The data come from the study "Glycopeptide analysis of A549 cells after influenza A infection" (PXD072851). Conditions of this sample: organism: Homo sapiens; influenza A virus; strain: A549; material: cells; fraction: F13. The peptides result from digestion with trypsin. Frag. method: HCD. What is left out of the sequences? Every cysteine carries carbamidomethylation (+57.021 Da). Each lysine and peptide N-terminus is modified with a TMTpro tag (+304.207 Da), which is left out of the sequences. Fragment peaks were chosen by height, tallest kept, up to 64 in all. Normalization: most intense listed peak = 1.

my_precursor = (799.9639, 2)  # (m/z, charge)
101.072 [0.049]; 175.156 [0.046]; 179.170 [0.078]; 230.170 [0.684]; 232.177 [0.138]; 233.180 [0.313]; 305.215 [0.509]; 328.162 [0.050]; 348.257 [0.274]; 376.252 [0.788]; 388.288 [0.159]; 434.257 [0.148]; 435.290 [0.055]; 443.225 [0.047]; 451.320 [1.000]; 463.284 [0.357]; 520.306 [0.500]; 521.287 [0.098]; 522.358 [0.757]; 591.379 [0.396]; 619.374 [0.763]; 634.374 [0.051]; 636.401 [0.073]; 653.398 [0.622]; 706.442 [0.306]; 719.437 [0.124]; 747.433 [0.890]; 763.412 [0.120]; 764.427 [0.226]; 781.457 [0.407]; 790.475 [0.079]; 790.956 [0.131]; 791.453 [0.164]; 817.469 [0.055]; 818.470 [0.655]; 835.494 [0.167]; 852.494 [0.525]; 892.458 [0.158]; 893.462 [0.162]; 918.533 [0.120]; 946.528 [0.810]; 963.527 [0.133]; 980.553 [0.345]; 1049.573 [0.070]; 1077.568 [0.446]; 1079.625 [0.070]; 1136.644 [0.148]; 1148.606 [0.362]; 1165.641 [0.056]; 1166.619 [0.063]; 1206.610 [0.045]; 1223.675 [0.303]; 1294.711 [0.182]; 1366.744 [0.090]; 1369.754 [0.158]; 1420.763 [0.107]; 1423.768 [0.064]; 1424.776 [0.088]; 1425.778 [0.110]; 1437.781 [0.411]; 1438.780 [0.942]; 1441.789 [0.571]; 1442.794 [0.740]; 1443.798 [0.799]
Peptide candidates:
1. ASGVQAQMAK 99%
Modified residues: only the fixed ones | Molecular formula: C56[13C]14H121N15[15N]4O20S | Calculated monoisotopic mass: 1597.9107 Da | Intensity explained: 63% | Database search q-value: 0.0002
Peak labels: 101.072 = imm(Q), 305.215 = tag ion, 328.162 = internal-QAQ, 348.257 = a1, 376.252 = b1, 435.290 = a2, 451.320 = y1, 463.284 = b2, 520.306 = b3, 522.358 = y2, 591.379 = a4, 619.374 = b4, 653.398 = y3, 719.437 = a5, 747.433 = b5, 764.427 = y4-NH3, 781.457 = y4, 790.475 = a6, 790.956 = p-H2O 2+, 791.453 = p-NH3 2+, 818.470 = b6, 852.494 = y5, 918.533 = a7, 946.528 = b7, 963.527 = y6-NH3, 980.553 = y6, 1049.573 = a8, 1077.568 = b8, 1079.625 = y7, 1136.644 = y8, 1148.606 = b9, 1223.675 = y9